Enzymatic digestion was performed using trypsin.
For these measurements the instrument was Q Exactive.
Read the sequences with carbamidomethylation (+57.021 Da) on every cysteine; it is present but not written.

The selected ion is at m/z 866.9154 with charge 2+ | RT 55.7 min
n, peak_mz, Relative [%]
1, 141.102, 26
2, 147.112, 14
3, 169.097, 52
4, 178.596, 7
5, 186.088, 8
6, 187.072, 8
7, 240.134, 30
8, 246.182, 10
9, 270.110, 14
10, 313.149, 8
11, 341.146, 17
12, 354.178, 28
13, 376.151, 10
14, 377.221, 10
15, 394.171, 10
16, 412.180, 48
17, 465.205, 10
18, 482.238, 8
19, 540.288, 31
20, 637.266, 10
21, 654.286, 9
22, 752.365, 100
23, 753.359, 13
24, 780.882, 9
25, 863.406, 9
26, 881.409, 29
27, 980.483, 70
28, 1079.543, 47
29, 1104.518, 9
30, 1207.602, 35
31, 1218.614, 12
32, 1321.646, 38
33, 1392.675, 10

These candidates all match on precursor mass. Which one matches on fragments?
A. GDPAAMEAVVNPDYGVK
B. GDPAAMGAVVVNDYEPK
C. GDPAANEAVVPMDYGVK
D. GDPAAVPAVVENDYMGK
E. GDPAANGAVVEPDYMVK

Chosen: E (GDPAANGAVVEPDYMVK). Matched b and y ions stand at 8 for A, 8 for B, 9 for C, 7 for D and 17 for E.

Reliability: 0.99
Peak annotations:
ion	m/z
y_6	752.365
y_8	980.483
int(PA)	169.097
b_5	412.180
y_9	1079.543
y_12	1321.646
y_11	1207.602
y_4	540.288
int(PAA)	240.134
y_7	881.409
int(PAAN)	354.178
int(PA-CO)	141.102
b_4	341.146
b_3	270.110
y_1	147.112
b_9	753.359
y_3	377.221
b_5-H2O	394.171
int(PDY)	376.151
b_8-NH3	637.266
y_2	246.182
y_13	1392.675
b_8	654.286
y_15++	780.882
y_7-H2O	863.406
int(PAANGA)	482.238
a_4	313.149
int(AN)	186.088